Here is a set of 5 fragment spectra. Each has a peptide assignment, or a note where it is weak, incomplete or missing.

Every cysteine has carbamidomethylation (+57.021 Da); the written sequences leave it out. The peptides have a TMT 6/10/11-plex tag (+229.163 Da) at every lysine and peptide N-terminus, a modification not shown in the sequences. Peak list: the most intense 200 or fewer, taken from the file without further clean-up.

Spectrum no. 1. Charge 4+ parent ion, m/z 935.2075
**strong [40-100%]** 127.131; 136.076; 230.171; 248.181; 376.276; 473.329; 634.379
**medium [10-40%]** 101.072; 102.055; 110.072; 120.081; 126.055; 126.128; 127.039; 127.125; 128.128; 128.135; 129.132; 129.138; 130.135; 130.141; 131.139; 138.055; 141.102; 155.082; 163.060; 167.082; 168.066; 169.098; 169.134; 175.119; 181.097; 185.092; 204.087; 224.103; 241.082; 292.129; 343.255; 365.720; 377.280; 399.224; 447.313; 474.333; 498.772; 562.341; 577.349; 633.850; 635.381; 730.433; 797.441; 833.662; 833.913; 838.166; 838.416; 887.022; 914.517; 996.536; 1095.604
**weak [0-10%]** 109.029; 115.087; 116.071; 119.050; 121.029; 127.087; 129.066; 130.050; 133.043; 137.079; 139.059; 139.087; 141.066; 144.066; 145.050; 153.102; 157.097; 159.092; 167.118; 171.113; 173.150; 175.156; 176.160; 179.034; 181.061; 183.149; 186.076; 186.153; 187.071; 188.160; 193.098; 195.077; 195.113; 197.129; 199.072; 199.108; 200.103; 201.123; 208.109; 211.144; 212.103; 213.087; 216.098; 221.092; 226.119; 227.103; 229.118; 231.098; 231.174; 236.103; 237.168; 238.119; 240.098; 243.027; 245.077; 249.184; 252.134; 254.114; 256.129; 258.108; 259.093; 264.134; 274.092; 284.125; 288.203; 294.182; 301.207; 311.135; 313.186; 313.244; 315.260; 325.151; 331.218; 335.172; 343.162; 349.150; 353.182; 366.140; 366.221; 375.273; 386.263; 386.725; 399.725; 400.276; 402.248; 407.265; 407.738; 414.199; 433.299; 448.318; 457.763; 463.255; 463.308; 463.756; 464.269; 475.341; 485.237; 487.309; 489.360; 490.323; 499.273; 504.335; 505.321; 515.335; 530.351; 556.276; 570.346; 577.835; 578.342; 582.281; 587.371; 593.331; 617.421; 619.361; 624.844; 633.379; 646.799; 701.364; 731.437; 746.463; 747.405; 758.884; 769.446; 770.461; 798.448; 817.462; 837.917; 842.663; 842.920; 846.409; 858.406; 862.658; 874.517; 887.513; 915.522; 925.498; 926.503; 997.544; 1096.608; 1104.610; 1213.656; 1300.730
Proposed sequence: no peptide assigned

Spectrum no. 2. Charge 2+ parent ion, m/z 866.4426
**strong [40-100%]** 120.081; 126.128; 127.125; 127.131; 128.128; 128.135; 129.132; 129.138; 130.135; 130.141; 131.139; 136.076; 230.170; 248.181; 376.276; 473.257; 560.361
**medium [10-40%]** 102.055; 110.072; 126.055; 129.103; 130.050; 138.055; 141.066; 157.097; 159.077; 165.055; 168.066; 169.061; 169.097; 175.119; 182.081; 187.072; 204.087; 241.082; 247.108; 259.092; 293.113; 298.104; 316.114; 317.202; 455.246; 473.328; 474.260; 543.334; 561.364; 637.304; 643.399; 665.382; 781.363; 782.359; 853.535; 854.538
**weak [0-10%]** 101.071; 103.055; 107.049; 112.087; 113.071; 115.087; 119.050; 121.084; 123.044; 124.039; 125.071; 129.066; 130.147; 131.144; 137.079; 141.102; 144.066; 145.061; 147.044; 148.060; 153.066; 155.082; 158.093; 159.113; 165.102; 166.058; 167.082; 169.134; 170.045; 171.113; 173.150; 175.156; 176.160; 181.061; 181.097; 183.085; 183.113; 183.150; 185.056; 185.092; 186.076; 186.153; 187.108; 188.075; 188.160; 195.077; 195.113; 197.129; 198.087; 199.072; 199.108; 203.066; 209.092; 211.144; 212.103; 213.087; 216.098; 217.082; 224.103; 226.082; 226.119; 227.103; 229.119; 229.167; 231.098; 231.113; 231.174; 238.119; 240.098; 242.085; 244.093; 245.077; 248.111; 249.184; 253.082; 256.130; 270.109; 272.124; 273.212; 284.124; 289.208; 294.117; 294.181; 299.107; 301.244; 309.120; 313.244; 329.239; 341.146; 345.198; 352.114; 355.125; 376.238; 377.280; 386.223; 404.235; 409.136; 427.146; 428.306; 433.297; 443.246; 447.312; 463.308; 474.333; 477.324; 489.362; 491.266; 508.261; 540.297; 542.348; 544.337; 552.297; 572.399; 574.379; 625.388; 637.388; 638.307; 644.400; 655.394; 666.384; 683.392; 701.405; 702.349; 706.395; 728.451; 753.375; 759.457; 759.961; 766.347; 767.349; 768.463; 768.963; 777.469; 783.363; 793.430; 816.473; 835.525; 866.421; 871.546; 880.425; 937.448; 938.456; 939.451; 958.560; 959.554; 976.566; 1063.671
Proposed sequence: SSS[Phospho]PIPLT[Phospho]PSK
Confidence in the match: 98%
Fragment matches: 376.276 [y1], 463.308 [y2], 560.361 [y3], 317.202 [b1], 404.235 [b2], 781.363 [b5], 542.348 [y3-18], 543.334 [y3-17], 643.399 [y4-98], 853.535 [y6-98], 1063.671 [y8-98], 386.223 [b2-18], 473.257 [b3-98], 683.392 [b5-98], 289.208 [a1], 376.238 [a2], 753.375 [a5], 230.170 [whole tag], 126.128 [reporter ion], 127.125 [reporter ion], 127.131 [reporter ion], 128.128 [reporter ion], 128.135 [reporter ion], 129.132 [reporter ion], 129.138 [reporter ion], 130.135 [reporter ion], 130.141 [reporter ion], 130.147 [reporter ion], 131.139 [reporter ion], 131.144 [reporter ion], 231.174 [whole tag isotope], 377.280 [y1 isotope], 474.260 [b3-98 isotope], 544.337 [y3-17 isotope], 561.364 [y3 isotope], 644.400 [y4-98 isotope], 782.359 [b5 isotope], 783.363 [b5 2nd isotope], 854.538 [y6-98 isotope]

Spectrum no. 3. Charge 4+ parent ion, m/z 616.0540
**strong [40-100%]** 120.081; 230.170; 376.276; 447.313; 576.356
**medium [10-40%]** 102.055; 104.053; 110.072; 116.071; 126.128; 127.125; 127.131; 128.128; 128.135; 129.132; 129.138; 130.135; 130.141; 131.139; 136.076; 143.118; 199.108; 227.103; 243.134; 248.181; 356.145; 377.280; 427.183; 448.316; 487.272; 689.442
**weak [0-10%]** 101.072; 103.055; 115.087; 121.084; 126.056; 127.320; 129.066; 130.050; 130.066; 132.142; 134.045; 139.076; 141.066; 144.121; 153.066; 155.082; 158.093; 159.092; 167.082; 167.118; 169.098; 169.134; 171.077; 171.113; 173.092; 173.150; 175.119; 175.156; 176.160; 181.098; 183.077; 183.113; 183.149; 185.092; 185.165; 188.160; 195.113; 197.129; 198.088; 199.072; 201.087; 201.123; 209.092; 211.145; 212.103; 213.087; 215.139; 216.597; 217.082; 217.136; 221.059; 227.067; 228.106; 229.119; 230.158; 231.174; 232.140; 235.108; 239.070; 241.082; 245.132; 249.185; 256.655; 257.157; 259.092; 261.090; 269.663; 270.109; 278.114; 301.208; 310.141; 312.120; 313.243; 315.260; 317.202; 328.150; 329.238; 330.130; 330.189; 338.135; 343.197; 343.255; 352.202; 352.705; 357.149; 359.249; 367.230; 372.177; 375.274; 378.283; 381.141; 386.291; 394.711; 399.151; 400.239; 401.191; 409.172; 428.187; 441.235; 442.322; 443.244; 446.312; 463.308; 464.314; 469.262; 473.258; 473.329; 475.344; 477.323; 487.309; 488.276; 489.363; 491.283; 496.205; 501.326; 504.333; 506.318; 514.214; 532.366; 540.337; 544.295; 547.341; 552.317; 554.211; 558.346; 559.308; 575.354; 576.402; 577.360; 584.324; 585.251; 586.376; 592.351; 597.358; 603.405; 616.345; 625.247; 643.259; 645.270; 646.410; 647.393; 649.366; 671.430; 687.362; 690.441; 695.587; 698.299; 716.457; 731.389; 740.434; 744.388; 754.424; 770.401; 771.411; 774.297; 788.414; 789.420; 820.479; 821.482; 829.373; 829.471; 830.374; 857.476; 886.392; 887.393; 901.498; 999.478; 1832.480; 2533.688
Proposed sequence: STS[Phospho]PFGIPEEASEMLEAK
Confidence in the match: 75%
Other contenders: ST[Phospho]SPFGIPEEASEMLEAK [20%]
Localization is not certain.
Fragment matches, assuming the first: 376.276 [y1], 447.313 [y2], 576.356 [y3], 689.442 [y4], 820.479 [y5], 788.414 [y12^2+], 317.202 [b1], 585.251 [b3], 829.373 [b5], 886.392 [b6], 999.478 [b7], 359.249 [y1-17], 558.346 [y3-18], 671.430 [y4-18], 400.239 [b2-18], 487.272 [b3-98], 584.324 [b4-98], 731.389 [b5-98], 901.498 [b7-98], 143.118 [int GI-28], 171.113 [int GI], 173.092 [int EA-28], 183.077 [int EA-18], 183.149 [int IP-28], 199.072 [int SE-18], 199.108 [int PE-28], 201.087 [int EA], 209.092 [int PE-18], 211.145 [int IP], 215.139 [int LE-28], 217.082 [int SE], 217.136 [int PF-28], 227.103 [int PE], 241.082 [int EE-18], 243.134 [int LE], 245.132 [int PF], 259.092 [int EE], 261.090 [int EM], 312.120 [int EEA-18], 330.130 [int EEA], 338.135 [int PEE-18], 356.145 [int PEE], 427.183 [int PEEA], 514.214 [int PEEAS], 643.259 [int PEEASE], 102.055 [immonium E], 104.053 [immonium M], 120.081 [immonium F], 230.170 [whole tag], 126.128 [reporter ion], 127.125 [reporter ion], 127.131 [reporter ion], 128.128 [reporter ion], 128.135 [reporter ion], 129.132 [reporter ion], 129.138 [reporter ion], 130.135 [reporter ion], 130.141 [reporter ion], 131.139 [reporter ion], 121.084 [immonium F isotope], 132.142 [reporter ion isotope], 144.121 [int GI-28 isotope], 228.106 [int PE isotope], 231.174 [whole tag isotope], 357.149 [int PEE isotope], 377.280 [y1 isotope], 378.283 [y1 2nd isotope], 428.187 [int PEEA isotope], 448.316 [y2 isotope], 488.276 [b3-98 isotope], 577.360 [y3 isotope], 690.441 [y4 isotope], 821.482 [y5 isotope], 830.374 [b5 isotope], 887.393 [b6 isotope]

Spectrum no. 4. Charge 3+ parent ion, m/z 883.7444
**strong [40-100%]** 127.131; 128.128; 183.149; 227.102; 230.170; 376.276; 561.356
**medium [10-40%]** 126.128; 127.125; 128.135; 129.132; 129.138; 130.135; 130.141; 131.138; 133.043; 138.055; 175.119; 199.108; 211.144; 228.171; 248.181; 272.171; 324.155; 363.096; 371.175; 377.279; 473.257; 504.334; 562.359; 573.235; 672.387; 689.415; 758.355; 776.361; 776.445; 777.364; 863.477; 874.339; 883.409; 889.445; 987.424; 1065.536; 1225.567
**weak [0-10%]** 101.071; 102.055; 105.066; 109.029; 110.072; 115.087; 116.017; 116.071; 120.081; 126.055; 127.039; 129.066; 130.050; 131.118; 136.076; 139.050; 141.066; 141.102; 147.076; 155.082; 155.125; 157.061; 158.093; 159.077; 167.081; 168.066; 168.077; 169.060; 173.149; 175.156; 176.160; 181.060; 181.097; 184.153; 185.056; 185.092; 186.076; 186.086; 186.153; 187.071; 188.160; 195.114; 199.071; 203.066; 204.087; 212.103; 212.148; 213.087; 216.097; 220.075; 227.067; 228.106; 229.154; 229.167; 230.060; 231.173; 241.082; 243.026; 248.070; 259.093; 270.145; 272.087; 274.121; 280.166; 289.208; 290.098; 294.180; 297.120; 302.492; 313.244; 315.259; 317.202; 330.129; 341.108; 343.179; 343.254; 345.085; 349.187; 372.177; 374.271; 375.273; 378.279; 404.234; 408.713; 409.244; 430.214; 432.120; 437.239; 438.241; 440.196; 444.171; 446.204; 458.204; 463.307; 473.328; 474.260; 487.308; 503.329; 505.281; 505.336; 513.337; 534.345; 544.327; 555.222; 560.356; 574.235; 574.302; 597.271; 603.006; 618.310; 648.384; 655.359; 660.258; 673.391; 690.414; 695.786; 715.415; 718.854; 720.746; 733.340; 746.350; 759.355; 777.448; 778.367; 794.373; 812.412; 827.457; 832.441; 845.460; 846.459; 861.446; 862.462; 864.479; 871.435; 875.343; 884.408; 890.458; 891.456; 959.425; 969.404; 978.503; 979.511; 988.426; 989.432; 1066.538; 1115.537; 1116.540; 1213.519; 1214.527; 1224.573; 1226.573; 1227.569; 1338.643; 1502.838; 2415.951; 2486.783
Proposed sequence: no confident match

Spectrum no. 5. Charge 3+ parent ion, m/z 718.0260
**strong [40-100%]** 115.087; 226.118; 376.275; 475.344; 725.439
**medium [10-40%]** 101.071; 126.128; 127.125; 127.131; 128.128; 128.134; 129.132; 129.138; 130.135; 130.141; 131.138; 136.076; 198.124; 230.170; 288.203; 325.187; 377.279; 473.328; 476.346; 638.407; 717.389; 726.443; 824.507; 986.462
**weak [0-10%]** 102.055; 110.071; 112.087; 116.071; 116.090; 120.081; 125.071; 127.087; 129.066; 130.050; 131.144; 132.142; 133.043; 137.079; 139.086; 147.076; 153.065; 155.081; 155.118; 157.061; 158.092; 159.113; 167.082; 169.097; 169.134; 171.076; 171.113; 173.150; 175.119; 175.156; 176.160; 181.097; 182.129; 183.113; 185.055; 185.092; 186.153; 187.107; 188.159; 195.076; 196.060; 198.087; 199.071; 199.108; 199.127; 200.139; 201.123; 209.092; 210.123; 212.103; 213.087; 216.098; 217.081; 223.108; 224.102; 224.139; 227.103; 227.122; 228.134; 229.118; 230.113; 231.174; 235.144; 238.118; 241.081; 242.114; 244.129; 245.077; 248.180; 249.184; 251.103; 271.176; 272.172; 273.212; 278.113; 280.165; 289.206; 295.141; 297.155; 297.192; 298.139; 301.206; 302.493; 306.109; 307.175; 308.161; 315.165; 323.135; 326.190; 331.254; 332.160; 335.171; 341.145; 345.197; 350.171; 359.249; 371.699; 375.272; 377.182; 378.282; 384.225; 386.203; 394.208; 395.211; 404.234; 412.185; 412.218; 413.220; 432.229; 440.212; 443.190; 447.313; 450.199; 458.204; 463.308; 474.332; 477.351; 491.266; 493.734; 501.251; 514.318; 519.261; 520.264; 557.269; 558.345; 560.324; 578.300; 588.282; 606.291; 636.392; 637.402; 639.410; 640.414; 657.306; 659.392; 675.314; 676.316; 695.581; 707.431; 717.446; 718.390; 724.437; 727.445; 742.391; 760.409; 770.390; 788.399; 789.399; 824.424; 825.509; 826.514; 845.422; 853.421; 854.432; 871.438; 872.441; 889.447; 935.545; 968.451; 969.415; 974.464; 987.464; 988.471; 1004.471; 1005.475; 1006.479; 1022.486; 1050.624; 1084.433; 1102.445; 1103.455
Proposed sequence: unknown

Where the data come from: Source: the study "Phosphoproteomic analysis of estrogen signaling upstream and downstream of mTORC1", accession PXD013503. In terms of species, the sample is from Homo sapiens. The study examines how estrogen signaling in breast cancer cells acts upstream and downstream of mTORC1 by comparing phosphoproteomes of cells treated with estrogen alone or with estrogen plus the mTOR inhibitor rapamycin. The samples were TMT-labelled and pooled, and each run holds all conditions mixed. Instrument: Q Exactive.